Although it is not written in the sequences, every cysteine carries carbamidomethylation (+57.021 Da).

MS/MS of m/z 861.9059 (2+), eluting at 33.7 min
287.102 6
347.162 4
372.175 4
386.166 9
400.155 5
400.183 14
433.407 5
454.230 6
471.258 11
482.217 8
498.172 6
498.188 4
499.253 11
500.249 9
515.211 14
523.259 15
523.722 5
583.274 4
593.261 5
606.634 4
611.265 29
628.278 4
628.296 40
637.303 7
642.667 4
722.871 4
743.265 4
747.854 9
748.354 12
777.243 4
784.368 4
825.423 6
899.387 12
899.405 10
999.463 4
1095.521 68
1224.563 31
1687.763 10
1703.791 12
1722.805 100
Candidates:
* IDNGVEPVDFNGYGAR [0.99]
Mods: none | Chemical formula: C75H111N21O26 | Calculated mass: 1721.8009 Da | Mass error: -2.1 ppm | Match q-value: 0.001 | From protein: Aconitate hydratase (acnA, A0A0H3CE29) | Species: Caulobacter vibrioides | Peptide ends: one end was not made by the enzyme
Fragment matches: int. DNGV = 386.166, b4 = 400.183, a5 = 471.258, b5-NH3 = 482.217, b5 = 499.253, y5 = 523.259, b6-NH3 = 611.265, b6 = 628.296, y6 = 637.303, y14²⁺ = 747.854, y14²⁺ isotope = 748.354, y7 = 784.368, y8 = 899.405, y10 = 1095.521, y11 = 1224.563, p = 1722.805

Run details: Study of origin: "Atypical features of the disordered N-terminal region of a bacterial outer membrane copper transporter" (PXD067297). Species: Caulobacter vibrioides NA1000. Recorded for this sample: strain: NA1000; medium: PYE. Peptides were generated by digestion with trypsin. The instrument was timsTOF Pro.